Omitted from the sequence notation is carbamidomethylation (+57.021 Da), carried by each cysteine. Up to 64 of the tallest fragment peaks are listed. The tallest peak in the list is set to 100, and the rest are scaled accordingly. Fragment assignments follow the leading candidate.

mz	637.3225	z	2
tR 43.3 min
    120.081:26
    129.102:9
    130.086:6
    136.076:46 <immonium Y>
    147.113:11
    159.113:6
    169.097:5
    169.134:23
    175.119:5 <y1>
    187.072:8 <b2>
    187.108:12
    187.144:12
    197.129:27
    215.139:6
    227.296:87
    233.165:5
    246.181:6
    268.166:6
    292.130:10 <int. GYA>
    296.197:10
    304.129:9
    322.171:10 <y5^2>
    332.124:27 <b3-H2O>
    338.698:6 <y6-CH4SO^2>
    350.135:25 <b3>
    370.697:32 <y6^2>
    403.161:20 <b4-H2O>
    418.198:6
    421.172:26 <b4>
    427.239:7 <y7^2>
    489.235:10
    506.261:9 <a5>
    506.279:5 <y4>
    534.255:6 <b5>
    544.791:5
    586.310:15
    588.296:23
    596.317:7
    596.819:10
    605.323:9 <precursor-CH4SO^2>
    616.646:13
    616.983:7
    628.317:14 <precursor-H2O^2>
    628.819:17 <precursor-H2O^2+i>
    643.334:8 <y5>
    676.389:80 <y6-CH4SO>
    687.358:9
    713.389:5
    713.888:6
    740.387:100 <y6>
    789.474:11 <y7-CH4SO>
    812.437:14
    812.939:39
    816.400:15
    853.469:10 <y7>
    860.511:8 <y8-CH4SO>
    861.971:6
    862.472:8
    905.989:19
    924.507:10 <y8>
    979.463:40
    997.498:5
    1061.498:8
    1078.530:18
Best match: EGYALPHAIM[+15.9949]R
Confidence: 99%
Other possibilities: -
Modifications: oxidation on M10
Calculated monoisotopic mass: 1272.6285 Da
Mass error: +1.5 ppm
Cleavages seen: 7 of 10
Termini: one end was not made by the enzyme

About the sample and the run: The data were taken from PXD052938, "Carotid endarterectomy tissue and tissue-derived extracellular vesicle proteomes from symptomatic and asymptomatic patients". Material from Homo sapiens was analysed. Carotid endarterectomy specimens from symptomatic and asymptomatic patients were dissected into the maximally diseased plaque zone and adjacent marginal zones. Extracellular vesicles were isolated from each region and profiled by label-free proteomics alongside a subset of intact tissues. The aim is to see how the plaque vesicle proteome differs by symptom status and tissue region. Peptides were generated by digestion with trypsin. Recorded with HCD fragmentation (instrument: Orbitrap Exploris 480).